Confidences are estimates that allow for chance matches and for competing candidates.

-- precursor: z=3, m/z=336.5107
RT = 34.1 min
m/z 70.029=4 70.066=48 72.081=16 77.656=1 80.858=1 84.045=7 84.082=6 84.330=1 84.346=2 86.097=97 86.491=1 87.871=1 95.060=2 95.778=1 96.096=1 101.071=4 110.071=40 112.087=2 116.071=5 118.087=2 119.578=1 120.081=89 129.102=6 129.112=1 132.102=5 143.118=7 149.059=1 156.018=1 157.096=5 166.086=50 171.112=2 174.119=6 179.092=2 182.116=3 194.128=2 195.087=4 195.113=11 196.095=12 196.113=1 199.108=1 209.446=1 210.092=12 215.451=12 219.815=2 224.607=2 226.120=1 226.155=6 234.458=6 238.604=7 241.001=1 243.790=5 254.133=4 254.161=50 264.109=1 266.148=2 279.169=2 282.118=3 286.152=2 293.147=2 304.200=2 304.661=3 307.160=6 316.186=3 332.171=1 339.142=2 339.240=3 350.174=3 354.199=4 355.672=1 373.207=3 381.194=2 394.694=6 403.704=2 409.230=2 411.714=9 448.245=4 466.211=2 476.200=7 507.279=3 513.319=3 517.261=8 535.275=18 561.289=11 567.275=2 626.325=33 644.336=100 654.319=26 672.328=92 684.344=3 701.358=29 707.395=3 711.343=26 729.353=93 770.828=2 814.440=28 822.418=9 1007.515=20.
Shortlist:
#1 RPHGSHGLF [0.99]
Mods: none; Formula: C45H66N16O11; Monoisotopic mass: 1006.5097 Da; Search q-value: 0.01; Source protein: GPI-anchor transamidase component GPAA1 (GPAA1, O43292); Taxon: Homo sapiens; Order taken from the database: R1-P2
Peak annotations:
70.066,imm P
86.097,imm L/I
110.071,imm H
112.087,imm R-17
120.081,imm F
129.112,a1
143.118,internal-GL-28
166.086,y1
171.112,internal-GL
195.087,internal-HG
196.113,b3^2
254.161,b2
264.109,internal-HGS-18
279.169,y2
282.118,internal-HGS
339.142,internal-GSHG
373.207,b3-18
448.245,b4
507.279,a5
517.261,b5-18
535.275,b5
644.336,a6
654.319,b6-18
672.328,b6
701.358,a7
711.343,b7-18
729.353,b7
1007.515,prec

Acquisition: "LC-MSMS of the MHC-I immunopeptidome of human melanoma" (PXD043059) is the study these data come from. Organism of origin: Homo sapiens. No protease was added before measurement. Instrument for these spectra: orbitrap.